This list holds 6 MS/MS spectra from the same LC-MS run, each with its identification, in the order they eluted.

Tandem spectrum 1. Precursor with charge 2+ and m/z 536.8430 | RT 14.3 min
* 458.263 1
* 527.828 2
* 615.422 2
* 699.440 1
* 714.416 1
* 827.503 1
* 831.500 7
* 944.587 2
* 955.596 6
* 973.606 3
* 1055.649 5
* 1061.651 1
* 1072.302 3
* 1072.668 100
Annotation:
615.42 y5
831.50 y7 +TD
944.59 y8 +I
458.26 b4
699.44 b6 +LK
827.50 b7 +Q
955.60 b8 +K
527.83 precursor-H2O^2
1072.67 precursor
Match: KITDLKQKV 0.99
Error: +5.8 ppm
Protein match: General transcription factor II-I (GTF2I, P78347)
Observed mass: 1071.671 Da
Order taken from the database: T3-D4, L5-K6

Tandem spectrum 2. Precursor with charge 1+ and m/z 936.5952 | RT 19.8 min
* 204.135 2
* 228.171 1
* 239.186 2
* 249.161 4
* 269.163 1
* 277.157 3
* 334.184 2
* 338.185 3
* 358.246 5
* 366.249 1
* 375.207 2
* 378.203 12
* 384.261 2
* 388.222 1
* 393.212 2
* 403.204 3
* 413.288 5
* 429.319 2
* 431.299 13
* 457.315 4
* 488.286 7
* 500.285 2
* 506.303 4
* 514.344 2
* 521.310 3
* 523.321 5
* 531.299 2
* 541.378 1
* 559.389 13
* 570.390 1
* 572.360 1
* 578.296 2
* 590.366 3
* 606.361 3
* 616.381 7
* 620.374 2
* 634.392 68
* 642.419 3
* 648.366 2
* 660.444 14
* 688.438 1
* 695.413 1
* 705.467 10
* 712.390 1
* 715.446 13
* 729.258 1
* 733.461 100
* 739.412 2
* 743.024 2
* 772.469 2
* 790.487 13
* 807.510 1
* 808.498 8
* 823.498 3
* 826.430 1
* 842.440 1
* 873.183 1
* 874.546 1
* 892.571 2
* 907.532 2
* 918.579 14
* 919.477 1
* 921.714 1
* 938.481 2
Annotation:
204.14 y2 +GK
431.30 y4 +KV
559.39 y5 +K
660.44 y6 +T
823.50 y7 +Y
277.16 b2 +LY
378.20 b3 +T
506.30 b4 +K
634.39 b5 +K
733.46 b6 +V
790.49 b7 +G
413.29 y4-H2O
642.42 y6-H2O
488.29 b4-H2O
616.38 b5-H2O
715.45 b6-H2O
772.47 b7-H2O
249.16 a2
705.47 a6
918.58 precursor-H2O
228.17 internal KV
358.25 internal TKK
375.21 internal YTK-H2O
393.21 internal YTK
457.32 internal TKKV
521.31 internal YTKK
Match: LYTKKVGK 0.99
Error: +8.0 ppm
Protein match: Large ribosomal subunit protein eL34 (RPL34, P49207)
Observed mass: 935.588 Da
Order taken from the database: none

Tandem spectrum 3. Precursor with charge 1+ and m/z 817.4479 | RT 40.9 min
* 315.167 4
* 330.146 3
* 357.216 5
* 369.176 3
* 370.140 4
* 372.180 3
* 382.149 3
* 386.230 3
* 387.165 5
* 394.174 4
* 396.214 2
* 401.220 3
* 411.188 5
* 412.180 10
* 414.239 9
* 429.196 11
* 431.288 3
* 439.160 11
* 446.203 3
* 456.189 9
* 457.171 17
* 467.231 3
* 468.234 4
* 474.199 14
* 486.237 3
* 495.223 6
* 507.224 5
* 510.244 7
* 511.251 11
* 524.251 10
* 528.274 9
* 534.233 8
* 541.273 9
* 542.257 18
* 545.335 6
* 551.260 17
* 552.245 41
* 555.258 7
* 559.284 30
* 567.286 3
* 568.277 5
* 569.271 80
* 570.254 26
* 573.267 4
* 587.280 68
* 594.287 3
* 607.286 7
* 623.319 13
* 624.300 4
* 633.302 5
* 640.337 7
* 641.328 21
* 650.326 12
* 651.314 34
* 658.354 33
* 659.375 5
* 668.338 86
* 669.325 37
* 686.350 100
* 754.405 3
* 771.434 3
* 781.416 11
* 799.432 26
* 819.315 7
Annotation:
431.29 y4
545.34 y6 +GG
659.38 y7 +N
330.15 b4
387.17 b5 +G
474.20 b6 +S
587.28 b7 +L
686.35 b8 +V
370.14 b5-NH3
456.19 b6-H2O
457.17 b6-NH3
569.27 b7-H2O
570.25 b7-NH3
668.34 b8-H2O
669.33 b8-NH3
446.20 a6
559.28 a7
658.35 a8
799.43 precursor-H2O
315.17 internal GGSL
357.22 internal GSLV
Match: GTNGGSLVL 0.99
Error: +7.9 ppm
Protein match: Beta-secretase 2 (BACE2, Q9Y5Z0)
Observed mass: 816.441 Da
Order taken from the database: G1-T2

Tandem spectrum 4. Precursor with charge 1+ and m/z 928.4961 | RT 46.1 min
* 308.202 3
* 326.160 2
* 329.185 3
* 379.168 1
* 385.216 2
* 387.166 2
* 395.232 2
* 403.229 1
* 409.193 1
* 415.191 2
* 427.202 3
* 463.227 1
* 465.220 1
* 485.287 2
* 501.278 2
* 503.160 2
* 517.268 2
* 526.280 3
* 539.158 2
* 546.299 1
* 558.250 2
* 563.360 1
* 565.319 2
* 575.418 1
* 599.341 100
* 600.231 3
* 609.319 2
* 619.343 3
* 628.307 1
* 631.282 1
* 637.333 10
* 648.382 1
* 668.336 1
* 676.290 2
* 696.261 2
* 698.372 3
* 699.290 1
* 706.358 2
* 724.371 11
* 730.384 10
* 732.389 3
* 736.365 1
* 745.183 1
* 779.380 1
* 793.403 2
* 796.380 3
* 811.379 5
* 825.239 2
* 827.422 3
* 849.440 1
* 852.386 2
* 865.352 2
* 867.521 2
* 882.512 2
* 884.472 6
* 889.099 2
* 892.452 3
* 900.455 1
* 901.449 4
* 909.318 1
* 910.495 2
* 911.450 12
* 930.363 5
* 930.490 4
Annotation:
599.34 y6
730.38 y7 +M
827.42 y8 +P
427.20 b4
637.33 b6 +PI
724.37 b7 +S
409.19 b4-H2O
706.36 b7-H2O
793.40 b8-H2O
911.45 precursor-NH3
308.20 internal PPI
395.23 internal PPIS
Match: TPMPPISSV 0.99
Error: +16.4 ppm
Protein match: Centromere/kinetochore protein zw10 homolog (ZW10, O43264)
Observed mass: 927.489 Da
Order taken from the database: P5-I6, S8-V9

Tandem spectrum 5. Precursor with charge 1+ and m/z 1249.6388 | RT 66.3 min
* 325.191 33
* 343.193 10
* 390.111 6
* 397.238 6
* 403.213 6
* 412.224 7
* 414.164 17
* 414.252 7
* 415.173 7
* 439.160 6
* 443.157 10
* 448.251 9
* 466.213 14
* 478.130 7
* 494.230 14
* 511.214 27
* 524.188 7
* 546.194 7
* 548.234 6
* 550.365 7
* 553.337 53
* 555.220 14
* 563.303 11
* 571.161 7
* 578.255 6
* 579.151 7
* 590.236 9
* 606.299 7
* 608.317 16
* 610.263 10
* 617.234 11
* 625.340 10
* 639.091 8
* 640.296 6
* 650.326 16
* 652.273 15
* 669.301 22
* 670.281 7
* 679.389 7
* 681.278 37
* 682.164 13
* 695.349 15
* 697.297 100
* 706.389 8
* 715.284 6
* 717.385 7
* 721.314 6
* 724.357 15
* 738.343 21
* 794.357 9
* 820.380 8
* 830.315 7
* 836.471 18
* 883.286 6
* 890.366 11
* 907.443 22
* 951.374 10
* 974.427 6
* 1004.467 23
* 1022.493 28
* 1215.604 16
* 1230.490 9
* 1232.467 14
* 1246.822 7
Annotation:
343.19 y3 +NPL
553.34 y5 +PL
836.47 y7 +PW
414.16 b4
511.21 b5 +P
697.30 b6 +W
794.36 b7 +P
907.44 b8 +L
325.19 y3-H2O
1004.47 b9-NH3
669.30 a6
608.32 internal PWPLN
610.26 internal PNDPW
415.17 b4+i
Match: SPNDPWPLNPL 0.99
Error: +14.1 ppm
Protein match: Cytochrome P450 1B1 (CYP1B1, Q16678)
Observed mass: 1248.632 Da
Order taken from the database: S1-D4, N9-L11

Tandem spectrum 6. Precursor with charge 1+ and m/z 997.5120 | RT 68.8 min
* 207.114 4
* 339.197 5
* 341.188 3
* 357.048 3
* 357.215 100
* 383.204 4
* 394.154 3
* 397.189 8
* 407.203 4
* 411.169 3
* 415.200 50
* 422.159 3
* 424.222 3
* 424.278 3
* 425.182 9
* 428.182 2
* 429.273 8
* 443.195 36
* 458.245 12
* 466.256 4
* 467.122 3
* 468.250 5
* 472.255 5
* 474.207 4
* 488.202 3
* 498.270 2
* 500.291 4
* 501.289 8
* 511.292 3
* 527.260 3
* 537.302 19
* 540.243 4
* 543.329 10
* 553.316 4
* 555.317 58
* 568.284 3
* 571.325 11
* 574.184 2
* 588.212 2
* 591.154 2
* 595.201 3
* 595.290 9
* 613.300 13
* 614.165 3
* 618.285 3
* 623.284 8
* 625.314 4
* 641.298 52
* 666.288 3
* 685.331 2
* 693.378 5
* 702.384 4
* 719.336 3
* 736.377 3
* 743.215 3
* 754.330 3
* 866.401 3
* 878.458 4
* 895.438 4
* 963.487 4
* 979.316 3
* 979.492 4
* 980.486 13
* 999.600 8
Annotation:
357.22 y3 +PQL
555.32 y5 +PT
702.38 y6 +F
443.20 b4
540.24 b5 +P
641.30 b6 +T
866.40 b8 +PQ
537.30 y5-H2O
425.18 b4-H2O
623.28 b6-H2O
415.20 a4
613.30 a6
979.49 precursor-H2O
980.49 precursor-NH3
424.22 internal PTPQ
Match: [-17.0265]-QPSFPTPQL 0.99
Error: +13.1 ppm
Protein match: Bromo adjacent homology domain-containing 1 protein (BAHD1, Q8TBE0)
Observed mass: 996.505 Da
Order taken from the database: Q1-S3, P7-Q8

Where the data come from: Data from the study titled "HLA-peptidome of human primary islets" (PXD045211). Sample: Homo sapiens. Islets lysed by bead beating in IGEPAL buffer; HLA-I complexes immunoprecipitated with W6/32 beads, peptides acid-eluted, 5 kDa filtered, C18 cleaned; nanoElute Aurora C18 60 min gradient on timsTOF SCP, DDA-PASEF. Recorded for this sample: material: pancreatic islets; clinical group: non-diabetic donor; treatment: none (untreated); extract: HLA class I-bound peptides (W6/32 immunoprecipitation). Keep in mind that nobody digested this sample with a protease before measuring it. The mass spectrometer was timsTOF SCP.